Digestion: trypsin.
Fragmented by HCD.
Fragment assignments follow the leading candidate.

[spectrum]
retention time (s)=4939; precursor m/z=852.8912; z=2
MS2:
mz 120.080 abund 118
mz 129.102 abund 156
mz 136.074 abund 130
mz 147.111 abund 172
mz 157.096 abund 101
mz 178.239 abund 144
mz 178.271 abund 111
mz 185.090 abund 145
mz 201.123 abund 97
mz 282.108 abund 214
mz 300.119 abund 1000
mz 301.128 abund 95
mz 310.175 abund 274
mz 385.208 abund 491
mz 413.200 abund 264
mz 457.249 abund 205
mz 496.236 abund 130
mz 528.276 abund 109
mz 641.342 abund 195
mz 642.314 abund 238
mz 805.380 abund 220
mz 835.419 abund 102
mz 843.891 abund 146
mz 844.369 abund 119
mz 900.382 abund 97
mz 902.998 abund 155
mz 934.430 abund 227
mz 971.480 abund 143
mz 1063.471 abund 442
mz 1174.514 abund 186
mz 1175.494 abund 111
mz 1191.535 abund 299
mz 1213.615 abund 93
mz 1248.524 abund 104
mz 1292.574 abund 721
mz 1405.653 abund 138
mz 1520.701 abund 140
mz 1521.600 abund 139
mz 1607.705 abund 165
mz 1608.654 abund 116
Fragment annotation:
- 147.111: y1 +K
- 310.175: y2 +Y
- 457.249: y3 +F
- 528.276: y4 +A
- 805.380: y6 +YN
- 934.430: y7 +E
- 1191.535: y9 +QE
- 1292.574: y10 +T
- 1405.653: y11 +I
- 1520.701: y12 +D
- 1607.705: y13 +S
- 185.090: b2 +PS
- 300.119: b3 +D
- 413.200: b4 +I
- 642.314: b6 +TQ
- 900.382: b8 +EE
- 1063.471: b9 +Y
- 1248.524: b11 +NA
- 129.102: y1-H2O
- 1174.514: y9-NH3
- 282.108: b3-H2O
- 496.236: b5-H2O
- 157.096: a2
- 385.208: a4
- 843.891: p-H2O^2
- 844.369: p-NH3^2
- 120.080: imm F
- 136.074: imm Y
Potential peptides: {"PSDITQEEYNAFYK": 0.99}
Modified residues: none; Theoretical neutral mass: 1703.7679 Da; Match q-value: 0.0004; Peptide ends: one end was not made by the enzyme; Residues the ladder does not order: none